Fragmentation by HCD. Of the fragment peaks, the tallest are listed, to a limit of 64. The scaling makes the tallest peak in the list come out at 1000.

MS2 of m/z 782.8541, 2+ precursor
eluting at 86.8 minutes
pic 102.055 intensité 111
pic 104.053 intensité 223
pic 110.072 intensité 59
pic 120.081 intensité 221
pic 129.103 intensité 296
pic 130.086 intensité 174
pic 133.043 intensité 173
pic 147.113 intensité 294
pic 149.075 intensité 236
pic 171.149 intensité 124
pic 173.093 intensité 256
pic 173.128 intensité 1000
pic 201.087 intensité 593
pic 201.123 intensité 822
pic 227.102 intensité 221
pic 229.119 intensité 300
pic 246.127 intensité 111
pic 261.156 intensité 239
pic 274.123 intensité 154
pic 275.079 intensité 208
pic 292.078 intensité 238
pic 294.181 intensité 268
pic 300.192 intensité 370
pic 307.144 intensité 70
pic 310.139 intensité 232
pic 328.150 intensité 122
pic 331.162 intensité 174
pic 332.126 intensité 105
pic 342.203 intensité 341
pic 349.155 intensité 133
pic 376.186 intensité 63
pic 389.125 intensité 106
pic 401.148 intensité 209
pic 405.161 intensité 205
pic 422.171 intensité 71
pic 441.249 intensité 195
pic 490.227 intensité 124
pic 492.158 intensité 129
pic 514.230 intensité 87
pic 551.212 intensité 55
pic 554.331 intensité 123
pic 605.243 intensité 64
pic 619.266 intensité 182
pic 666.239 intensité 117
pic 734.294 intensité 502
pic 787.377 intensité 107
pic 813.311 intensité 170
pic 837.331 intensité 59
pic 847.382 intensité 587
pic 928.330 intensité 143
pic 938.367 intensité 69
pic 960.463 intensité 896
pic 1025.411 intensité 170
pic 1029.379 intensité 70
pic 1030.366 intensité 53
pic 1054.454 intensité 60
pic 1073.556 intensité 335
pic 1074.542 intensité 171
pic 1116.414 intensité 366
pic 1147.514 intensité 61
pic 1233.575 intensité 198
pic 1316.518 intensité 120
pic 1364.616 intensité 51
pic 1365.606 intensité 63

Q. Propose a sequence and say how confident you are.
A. AEMC[Carbamidomethyl]ILIDENDNK (very strong, 99%)

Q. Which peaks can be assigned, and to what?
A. imm. E at 102.055, imm. M at 104.053, y1-H2O at 129.103, y1-NH3 at 130.086, imm. C(cam) at 133.043, y1 at 147.113, a2 at 173.093, b2 at 201.087, y2 at 261.156, b3 at 332.126, internal-LID at 342.203, y3 at 376.186, internal-MC[Carbamidomethyl]I at 405.161, y4 at 490.227, b4 at 492.158, b5 at 605.243, y5 at 619.266, y6 at 734.294, y7 at 847.382, y8 at 960.463, y9 at 1073.556, y10 at 1233.575, y11 at 1364.616

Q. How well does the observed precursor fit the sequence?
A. Calculated m/z 782.8527 implies an error of +1.8 ppm.

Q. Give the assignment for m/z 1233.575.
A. m/z 1233.575 is y10: the last 10 residues (CILIDENDNK), charge 1+.

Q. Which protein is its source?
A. Isopentenyl-diphosphate Delta-isomerase 1 (IDI1, Q13907), residues 18 to 30.